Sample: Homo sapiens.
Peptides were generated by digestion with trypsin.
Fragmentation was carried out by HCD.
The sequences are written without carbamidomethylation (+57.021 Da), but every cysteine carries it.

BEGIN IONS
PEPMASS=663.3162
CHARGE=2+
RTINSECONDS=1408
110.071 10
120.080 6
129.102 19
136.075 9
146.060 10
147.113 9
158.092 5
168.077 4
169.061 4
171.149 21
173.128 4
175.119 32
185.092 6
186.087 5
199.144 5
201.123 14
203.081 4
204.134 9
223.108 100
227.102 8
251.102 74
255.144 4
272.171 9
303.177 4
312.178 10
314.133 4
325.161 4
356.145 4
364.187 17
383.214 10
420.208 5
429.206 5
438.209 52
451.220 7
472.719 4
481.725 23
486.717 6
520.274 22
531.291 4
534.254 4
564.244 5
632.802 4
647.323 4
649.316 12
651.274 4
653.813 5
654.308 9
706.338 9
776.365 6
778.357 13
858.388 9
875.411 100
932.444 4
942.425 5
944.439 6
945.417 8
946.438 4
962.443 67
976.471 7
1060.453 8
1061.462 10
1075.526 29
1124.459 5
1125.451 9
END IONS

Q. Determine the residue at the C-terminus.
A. The residue is arginine (R).

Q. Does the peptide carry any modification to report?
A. No modification to report.

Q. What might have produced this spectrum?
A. SYLSPEEHAHR
Confidence in the match: 0.99
Close rivals: n/a

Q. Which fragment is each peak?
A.
175.119: y1
312.178: y2
383.214: y3
520.274: y4
649.316: y5
325.161: y5++
778.357: y6
875.411: y7
438.209: y7++
962.443: y8
481.725: y8++
1075.526: y9
251.102: b2
364.187: b3
451.220: b4
158.092: y1-NH3
858.388: y7-NH3
429.206: y7-H2O++
944.439: y8-H2O
945.417: y8-NH3
472.719: y8-H2O++
223.108: a2
654.308: precursor-H2O++
173.128: LS-CO internal
185.092: SP internal
201.123: LS internal
227.102: PE internal
314.133: SPE internal
356.145: PEE internal
564.244: PEEHA internal
110.071: immonium H
136.075: immonium Y

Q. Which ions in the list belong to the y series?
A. y1, y2, y3, y4, y5, y6, y7, y8 and y9.